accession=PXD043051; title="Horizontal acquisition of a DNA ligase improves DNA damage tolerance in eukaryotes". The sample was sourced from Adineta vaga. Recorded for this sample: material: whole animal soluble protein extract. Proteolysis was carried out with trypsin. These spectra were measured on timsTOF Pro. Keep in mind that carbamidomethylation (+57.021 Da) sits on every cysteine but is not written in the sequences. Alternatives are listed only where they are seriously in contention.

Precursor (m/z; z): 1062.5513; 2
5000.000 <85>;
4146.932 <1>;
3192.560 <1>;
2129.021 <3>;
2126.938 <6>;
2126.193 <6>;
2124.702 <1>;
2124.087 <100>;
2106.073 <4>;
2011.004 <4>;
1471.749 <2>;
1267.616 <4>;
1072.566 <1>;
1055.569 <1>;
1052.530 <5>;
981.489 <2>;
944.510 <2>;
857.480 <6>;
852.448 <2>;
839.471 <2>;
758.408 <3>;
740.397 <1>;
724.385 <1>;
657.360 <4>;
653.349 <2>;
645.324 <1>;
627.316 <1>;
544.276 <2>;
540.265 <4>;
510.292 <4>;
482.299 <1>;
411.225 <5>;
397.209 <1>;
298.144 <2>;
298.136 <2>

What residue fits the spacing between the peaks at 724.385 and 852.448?
gap=128.063; residue=glutamine (Q); residue mass=128.059

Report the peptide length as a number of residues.
It has 19 residues.

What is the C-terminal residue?
Residue: lysine (K).

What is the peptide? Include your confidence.
IPAEVFTVSQAEQAIEYTK
ID confidence: 0.99
Alternatives: none

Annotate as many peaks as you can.
411.225 = b4; 482.299 = a5; 510.292 = b5; 540.265 = y4; 653.349 = y5; 657.360 = b6; 724.385 = y6; 740.397 = b7-H2O; 758.408 = b7; 839.471 = b8-H2O; 852.448 = y7; 857.480 = b8; 944.510 = b9; 981.489 = y8; 1052.530 = y9; 1072.566 = b10; 1267.616 = y11; 1471.749 = b14; 2011.004 = y18; 2124.087 = parent